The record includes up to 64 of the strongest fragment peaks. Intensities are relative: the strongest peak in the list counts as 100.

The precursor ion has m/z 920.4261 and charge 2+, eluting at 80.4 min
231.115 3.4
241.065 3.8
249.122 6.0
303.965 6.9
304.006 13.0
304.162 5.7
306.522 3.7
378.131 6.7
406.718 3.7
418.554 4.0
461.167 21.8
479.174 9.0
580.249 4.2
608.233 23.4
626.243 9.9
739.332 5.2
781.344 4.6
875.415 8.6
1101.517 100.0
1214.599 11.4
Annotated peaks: {"y2": 304.162, "y8": 875.415, "y10": 1101.517, "y11": 1214.599, "b3": 378.131, "b4": 479.174, "b5": 626.243, "b6": 739.332, "b4-H2O": 461.167, "b5-H2O": 608.233, "FT internal": 249.122}
Proposed peptide: DDFTFIPEGTNGIEER [0.90]
PTMs: none | Formula: C80H118N20O30 | Error: +2.9 ppm | Intensity explained: 81% | Backbone bonds with an ion: 6 of 15 | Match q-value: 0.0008 | Precursor neutral mass: 1838.838 Da | Order not shown by the fragments: D1-F3, P7-E8, G9-E14, E15-R16

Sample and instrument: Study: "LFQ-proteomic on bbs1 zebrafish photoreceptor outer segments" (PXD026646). Species of origin: Danio rerio. The sample: material: photoreceptor outer segments (retina); genotype: bbs1 knockout; time: adult, 5 months; extract: sucrose gradient enriched outer segments. Proteins were proteolysed with trypsin. Which instrument and fragmentation? Q Exactive HF and HCD.